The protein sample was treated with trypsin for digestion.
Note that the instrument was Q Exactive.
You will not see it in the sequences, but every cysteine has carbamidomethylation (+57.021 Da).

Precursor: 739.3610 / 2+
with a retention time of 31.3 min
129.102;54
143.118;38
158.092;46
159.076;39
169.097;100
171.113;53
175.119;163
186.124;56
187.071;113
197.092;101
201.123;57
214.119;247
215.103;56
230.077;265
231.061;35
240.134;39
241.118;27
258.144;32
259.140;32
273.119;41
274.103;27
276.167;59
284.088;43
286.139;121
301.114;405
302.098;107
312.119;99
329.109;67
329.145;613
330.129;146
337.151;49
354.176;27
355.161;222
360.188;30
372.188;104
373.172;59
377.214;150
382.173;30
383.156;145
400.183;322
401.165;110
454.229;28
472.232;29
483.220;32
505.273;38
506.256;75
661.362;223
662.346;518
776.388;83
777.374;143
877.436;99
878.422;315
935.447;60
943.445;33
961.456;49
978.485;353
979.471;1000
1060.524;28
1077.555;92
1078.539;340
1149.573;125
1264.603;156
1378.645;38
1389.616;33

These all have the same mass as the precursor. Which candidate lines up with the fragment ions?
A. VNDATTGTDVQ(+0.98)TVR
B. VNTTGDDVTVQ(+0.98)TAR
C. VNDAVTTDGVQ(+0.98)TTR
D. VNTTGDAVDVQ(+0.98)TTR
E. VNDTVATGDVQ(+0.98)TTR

C, VNDAVTTDGVQ(+0.98)TTR. How many b and y ions match? 8 for A, 4 for B, 15 for C, 7 for D and 11 for E.

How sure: confident, 98%
Labelled peaks: int. AV-CO = 143.12; y1-NH3 = 158.09; int. DA-CO = 159.08; int. AV = 171.11; y1 = 175.12; a2 = 186.12; int. DA = 187.07; b2-NH3 = 197.09; int. VT = 201.12; b2 = 214.12; int. ND = 230.08; y2-NH3 = 259.14; int. TDG = 274.10; y2 = 276.17; int. DAV = 286.14; int. NDA = 301.11; b3-NH3 = 312.12; b3 = 329.15; y3-NH3 = 360.19; a4 = 372.19; int. TDGV = 373.17; y3 = 377.21; b4-H2O = 382.17; b4-NH3 = 383.16; b4 = 400.18; int. DGVQ(+0.98) = 401.17; y4 = 506.26; y6 = 662.35; y7 = 777.37; y8 = 878.42; y9-H2O = 961.46; y9 = 979.47; y10-H2O = 1060.52; y10 = 1078.54; y11 = 1149.57; y12 = 1264.60; y13 = 1378.65